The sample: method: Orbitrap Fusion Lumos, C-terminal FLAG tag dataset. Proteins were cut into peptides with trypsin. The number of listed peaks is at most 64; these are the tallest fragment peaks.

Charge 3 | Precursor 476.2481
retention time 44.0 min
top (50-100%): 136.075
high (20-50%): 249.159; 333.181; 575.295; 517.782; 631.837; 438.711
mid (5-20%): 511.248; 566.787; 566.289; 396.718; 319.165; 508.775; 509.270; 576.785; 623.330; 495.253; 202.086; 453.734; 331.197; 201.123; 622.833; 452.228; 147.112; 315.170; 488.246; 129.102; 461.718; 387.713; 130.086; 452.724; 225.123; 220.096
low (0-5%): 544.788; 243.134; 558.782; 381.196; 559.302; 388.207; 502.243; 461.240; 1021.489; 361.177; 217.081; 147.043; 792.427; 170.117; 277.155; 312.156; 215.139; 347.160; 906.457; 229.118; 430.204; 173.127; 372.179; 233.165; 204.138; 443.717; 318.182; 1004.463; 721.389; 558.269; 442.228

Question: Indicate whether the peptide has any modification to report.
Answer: The answer is no.

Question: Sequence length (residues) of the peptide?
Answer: Peptide length = 11 residues.

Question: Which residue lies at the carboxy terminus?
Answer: Lysine, i.e. K.

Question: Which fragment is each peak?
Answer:
147.112 y1+ +K
333.181 y5++
277.155 b2+ +LY
438.711 b7++
576.785 b9++ +YI
129.102 y1-H2O+
130.086 y1-NH3+
1004.463 y8-H2O+
566.787 y9-H2O++
430.204 b7-NH3++
249.159 a2+
136.075 imm(Y)

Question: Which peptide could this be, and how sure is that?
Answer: LYKNENNYIQK (very likely)

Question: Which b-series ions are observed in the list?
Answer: b2, b7 and b9.

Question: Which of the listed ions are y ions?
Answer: y1 and y5.

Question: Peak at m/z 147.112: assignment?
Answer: You are looking at y1+ at m/z 147.112, which corresponds to the last residue (K), charge 1+.